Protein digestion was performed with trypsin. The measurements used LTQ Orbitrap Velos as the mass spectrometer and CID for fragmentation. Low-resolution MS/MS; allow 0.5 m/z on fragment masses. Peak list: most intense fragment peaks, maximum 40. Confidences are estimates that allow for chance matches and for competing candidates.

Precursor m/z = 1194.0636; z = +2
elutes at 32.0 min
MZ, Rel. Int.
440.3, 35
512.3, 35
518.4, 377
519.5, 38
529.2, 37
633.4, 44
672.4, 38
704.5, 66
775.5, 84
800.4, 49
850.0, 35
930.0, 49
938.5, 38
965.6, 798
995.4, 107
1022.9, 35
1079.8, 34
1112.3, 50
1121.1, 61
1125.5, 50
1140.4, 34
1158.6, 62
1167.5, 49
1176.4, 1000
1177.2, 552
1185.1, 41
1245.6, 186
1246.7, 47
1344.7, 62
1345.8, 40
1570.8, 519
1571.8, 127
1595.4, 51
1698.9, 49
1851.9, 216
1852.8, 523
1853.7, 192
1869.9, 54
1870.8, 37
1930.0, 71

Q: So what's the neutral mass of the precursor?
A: The calculation (m/z − 1.00728) × 2 returns 2386.113 Da.

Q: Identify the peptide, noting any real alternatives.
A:
- QTLDAC[Carbamidomethyl]KPEVSYGYAADGNSIK (99%)

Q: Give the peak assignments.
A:
b4-H2O 440.3
b5-NH3 512.3
y5 518.4
y5 iso1 519.5
b5 529.2
y6 633.4
b6-NH3 672.4
y7 704.5
y8 775.5
b7-NH3 800.4
y16++ 850.0
y17++ 930.0
y9 938.5
y18++ 965.6
y10 995.4
y19++ 1022.9
y20++ 1079.8
b10-NH3 1125.5
y11 1158.6
precursor-H2O++ 1185.1
y12 1245.6
y12 iso1 1246.7
y13 1344.7
y13 iso1 1345.8
y15 1570.8
y15 iso1 1571.8
y16 1698.9
b17-H2O 1851.9
b17-NH3 1852.8
b17-NH3 iso1 1853.7
b17 1869.9
b17 iso1 1870.8
y18 1930.0

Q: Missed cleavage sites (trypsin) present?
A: No site was missed.

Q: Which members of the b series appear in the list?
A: b5 and b17.

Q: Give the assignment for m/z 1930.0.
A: The m/z 1930.0 peak is y18, meaning the last 18 residues (ACKPEVSYGYAADGNSIK), charge 1+.

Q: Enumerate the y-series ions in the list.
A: y5, y6, y7, y8, y9, y10, y11, y12, y13, y15, y16, y17, y18, y19 and y20.